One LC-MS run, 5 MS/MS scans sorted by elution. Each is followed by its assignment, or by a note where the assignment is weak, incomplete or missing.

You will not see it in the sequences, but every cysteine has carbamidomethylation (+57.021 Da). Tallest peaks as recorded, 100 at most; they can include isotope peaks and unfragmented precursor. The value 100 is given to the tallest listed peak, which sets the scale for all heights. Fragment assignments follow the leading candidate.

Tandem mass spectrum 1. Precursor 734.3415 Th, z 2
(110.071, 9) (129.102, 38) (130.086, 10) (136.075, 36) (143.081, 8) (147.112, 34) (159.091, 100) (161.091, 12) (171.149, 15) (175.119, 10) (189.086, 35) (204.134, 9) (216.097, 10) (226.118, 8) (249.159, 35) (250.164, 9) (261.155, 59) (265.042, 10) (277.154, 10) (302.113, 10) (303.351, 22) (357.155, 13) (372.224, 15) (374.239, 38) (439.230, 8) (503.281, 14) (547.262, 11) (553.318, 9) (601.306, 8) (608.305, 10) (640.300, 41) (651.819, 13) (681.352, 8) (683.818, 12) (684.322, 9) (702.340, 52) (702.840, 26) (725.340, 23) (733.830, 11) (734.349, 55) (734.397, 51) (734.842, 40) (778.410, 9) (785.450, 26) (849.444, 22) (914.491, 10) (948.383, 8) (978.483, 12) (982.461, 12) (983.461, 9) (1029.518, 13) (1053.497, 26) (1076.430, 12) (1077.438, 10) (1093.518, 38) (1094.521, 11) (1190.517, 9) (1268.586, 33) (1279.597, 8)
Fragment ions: none made
Candidates, best first: unknown
Neutral mass: 1466.668 Da

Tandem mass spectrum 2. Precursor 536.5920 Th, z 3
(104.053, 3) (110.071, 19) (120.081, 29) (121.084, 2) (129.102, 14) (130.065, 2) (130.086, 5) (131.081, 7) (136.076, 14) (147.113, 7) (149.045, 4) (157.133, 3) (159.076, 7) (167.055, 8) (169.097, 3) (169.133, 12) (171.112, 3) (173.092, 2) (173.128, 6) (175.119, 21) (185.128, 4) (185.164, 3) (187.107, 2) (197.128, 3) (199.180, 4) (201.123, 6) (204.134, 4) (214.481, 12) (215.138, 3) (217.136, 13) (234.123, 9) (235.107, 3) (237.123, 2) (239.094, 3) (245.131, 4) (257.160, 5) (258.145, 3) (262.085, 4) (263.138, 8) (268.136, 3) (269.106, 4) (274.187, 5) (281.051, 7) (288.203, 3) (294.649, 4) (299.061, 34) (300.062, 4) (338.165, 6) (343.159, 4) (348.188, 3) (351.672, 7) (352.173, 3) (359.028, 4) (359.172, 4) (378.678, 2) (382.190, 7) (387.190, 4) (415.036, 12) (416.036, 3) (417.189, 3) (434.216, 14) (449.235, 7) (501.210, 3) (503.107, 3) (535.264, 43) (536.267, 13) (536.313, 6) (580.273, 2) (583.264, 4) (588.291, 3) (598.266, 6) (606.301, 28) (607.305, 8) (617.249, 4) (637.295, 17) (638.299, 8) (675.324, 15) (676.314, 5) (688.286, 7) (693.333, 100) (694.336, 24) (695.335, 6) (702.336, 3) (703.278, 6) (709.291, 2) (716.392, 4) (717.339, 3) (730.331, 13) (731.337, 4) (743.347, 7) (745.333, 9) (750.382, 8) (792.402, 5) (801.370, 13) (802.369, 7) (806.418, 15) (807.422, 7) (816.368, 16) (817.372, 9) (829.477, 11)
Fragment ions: none made
Candidates, best first: no peptide assigned
Neutral mass: 1606.754 Da

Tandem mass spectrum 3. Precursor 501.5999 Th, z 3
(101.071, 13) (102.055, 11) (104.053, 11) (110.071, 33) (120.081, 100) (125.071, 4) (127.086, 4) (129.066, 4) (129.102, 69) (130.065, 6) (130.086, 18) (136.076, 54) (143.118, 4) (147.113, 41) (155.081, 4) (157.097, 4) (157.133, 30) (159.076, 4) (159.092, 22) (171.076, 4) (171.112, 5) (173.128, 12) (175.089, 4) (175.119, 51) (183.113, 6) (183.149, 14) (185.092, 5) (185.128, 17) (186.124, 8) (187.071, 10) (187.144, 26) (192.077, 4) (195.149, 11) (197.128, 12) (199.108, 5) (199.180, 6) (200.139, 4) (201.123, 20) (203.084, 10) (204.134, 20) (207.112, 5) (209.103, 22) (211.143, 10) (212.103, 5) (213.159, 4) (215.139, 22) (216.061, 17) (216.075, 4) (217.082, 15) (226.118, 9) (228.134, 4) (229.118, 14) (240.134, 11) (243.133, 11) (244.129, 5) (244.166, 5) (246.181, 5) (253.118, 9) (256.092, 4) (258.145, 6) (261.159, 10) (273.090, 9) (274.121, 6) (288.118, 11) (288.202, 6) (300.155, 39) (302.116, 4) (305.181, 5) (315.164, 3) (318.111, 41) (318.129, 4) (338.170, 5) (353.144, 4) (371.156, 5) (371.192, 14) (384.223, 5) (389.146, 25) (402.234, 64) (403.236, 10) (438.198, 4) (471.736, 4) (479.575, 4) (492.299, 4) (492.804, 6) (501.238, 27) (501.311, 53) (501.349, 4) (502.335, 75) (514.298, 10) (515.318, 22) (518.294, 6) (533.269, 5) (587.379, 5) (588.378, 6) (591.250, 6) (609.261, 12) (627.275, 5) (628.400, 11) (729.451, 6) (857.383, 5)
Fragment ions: [(147.113, "y1 +K"), (204.134, "y2 +G"), (305.181, "y3 +T"), (402.234, "y4 +P"), (515.318, "y5 +I"), (628.400, "y6 +I"), (729.451, "y7 +T"), (209.103, "b2 +AH"), (627.275, "b6"), (438.198, "b8^2+ +FT"), (129.102, "y1-18"), (130.086, "y1-17"), (186.124, "y2-18"), (384.223, "y4-18"), (609.261, "b6-18"), (857.383, "b8-18"), (318.129, "internal N[Deamidated]TT"), (110.071, "imm H"), (120.081, "imm F"), (403.236, "y4 isotope")]
Candidates, best first:
- AHN[Deamidated]TTTFTIIPTGK - 95%
Calculated mass: 1501.7777 Da
Share of listed intensity explained: 33%
Cleavages seen: 9 of 13
Neutral mass: 1501.778 Da

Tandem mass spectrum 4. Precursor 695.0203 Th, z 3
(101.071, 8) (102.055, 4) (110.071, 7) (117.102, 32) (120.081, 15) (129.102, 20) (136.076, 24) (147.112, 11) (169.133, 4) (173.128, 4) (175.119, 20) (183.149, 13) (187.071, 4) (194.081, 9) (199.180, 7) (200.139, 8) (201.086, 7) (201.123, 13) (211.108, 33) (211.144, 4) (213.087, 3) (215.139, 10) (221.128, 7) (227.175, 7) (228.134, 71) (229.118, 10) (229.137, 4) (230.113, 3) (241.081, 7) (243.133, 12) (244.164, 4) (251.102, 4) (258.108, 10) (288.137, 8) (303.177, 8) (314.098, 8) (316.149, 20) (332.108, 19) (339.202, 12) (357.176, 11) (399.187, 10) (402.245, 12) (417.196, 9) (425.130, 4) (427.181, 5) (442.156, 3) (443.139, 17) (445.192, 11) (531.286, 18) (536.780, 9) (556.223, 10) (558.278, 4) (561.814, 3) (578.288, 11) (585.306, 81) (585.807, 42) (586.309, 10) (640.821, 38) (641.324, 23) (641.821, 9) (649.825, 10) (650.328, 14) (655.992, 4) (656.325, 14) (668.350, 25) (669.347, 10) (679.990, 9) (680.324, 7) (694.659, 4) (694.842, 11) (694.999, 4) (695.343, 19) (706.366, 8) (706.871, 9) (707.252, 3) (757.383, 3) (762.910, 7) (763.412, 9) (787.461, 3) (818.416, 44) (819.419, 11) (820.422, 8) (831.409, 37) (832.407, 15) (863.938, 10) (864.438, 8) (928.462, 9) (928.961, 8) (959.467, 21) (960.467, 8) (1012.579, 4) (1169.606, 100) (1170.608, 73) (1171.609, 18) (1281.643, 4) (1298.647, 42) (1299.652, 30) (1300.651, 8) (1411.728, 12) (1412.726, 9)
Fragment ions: [(175.119, "y1 +R"), (303.177, "y2 +Q"), (402.245, "y3 +V"), (531.286, "y4 +E"), (668.350, "y5 +H"), (831.409, "y6 +Y"), (228.134, "b2 +VQ"), (357.176, "b3 +E"), (211.108, "b2-17"), (200.139, "a2"), (101.071, "imm Q"), (102.055, "imm E"), (110.071, "imm H"), (136.076, "imm Y"), (229.137, "b2 isotope"), (669.347, "y5 isotope"), (832.407, "y6 isotope")]
Candidates, best first:
- VQENDLVEPLNYHEVQR isolated at M+1 - 85%
Calculated mass: 2081.0178 Da
Share of listed intensity explained: 21%
Cleavages seen: 8 of 16
Neutral mass: 2082.039 Da (M+1 peak)

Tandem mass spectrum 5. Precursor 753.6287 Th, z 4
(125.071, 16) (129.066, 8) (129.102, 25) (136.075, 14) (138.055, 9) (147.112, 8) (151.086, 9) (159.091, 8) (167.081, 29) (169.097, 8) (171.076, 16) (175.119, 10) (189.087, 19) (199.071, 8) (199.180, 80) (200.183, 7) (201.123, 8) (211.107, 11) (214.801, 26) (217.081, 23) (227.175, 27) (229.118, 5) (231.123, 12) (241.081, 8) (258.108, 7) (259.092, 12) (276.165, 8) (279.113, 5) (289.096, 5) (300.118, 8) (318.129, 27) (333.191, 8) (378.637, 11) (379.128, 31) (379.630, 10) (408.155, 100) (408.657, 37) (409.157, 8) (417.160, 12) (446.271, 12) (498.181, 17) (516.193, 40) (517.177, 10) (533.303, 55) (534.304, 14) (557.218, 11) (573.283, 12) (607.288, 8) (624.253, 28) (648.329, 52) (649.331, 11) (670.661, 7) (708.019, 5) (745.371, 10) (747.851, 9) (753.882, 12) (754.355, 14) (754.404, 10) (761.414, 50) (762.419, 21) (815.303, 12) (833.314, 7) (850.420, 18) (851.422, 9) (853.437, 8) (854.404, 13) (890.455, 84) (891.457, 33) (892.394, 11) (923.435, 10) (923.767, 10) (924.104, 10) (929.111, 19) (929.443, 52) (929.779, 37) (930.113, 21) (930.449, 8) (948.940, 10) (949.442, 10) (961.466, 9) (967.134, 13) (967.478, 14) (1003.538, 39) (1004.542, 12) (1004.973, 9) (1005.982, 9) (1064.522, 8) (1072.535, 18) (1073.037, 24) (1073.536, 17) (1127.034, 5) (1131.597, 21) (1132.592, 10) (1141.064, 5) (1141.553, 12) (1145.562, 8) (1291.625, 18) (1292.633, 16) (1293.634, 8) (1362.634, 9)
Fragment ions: [(175.119, "y1 +R"), (761.414, "y7"), (890.455, "y8 +E"), (1003.538, "y9 +I"), (1131.597, "y10 +Q"), (1291.625, "y11 +C"), (1072.535, "y19^2+"), (1141.064, "y20^2+ +H"), (929.111, "y24^3+"), (227.175, "b2 +IL"), (1004.973, "b17^2+"), (708.019, "b18^3+ +I"), (850.420, "b7-18"), (745.371, "b13-18^2+"), (199.180, "a2"), (200.183, "a2 isotope"), (762.419, "y7 isotope"), (851.422, "b7-18 isotope"), (891.457, "y8 isotope"), (929.443, "y24^3+ isotope"), (929.779, "y24^3+ 2nd isotope"), (930.113, "y24^3+ 3rd isotope"), (1004.542, "y9 isotope"), (1073.037, "y19^2+ isotope"), (1073.536, "y19^2+ 2nd isotope"), (1132.592, "y10 isotope"), (1292.633, "y11 isotope"), (1293.634, "y11 2nd isotope")]
Candidates, best first:
- ILSCEKHPDADKLNVCQIETN[Deamidated]IGTVR - 80%
Neutral mass: 3010.486 Da

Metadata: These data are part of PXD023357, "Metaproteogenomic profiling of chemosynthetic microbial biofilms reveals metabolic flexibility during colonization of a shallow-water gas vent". Metaproteogenomic study of filamentous chemosynthetic microbial biofilms at a shallow-water CO2/H2S gas vent, comparing a young biofilm (grown 4 days on glass slides) with an established filament community on rocks. One sample of each stage was analysed by label-free metaproteomics, with metagenomes used for protein identification. Recorded for this sample: organism: microbial mat metagenome (Epsilon- and Gammaproteobacteria); material: filamentous microbial biofilm; setting: shallow-water marine gas vent, about 3 m depth; extract: total protein, Laemmli buffer and urea, in-gel trypsin digest; method: label-free nanoLC-MS/MS, C18, Q Exactive HF, data-dependent acquisition. The proteins underwent trypsin digestion.